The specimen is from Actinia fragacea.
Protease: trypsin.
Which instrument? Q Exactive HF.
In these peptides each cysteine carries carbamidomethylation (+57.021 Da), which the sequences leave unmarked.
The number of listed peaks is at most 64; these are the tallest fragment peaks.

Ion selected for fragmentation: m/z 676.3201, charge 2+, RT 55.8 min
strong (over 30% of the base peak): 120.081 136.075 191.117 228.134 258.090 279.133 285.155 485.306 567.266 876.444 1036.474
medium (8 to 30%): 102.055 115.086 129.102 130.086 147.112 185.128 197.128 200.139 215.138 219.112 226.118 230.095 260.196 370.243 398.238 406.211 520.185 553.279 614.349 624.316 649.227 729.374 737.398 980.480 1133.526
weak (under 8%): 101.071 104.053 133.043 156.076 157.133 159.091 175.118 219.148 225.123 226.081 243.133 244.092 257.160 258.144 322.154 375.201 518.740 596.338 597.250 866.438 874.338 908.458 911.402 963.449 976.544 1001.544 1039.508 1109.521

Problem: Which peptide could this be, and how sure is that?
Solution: AFPCFDEPQLK, confident, 99%

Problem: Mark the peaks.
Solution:
567.266: y9++
120.081: imm. F
876.444: y7
191.117: a2
1036.474: y8
485.306: y4
1133.526: y9
129.102: y1-H2O
147.112: y1
729.374: y6
370.243: y3-H2O
649.227: internal PCFDE
614.349: y5
260.196: y2
102.055: imm. E
130.086: y1-NH3
520.185: internal PCFD
219.112: b2
101.071: imm. Q
518.740: y8++
596.338: y5-H2O
133.043: imm. C(cam)

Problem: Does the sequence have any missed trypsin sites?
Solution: The peptide contains none.

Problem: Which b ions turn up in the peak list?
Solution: b2.

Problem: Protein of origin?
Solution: Aminopeptidase (LOC116295370, A0A6P8I2F1, Actinia tenebrosa), residues 237 to 247.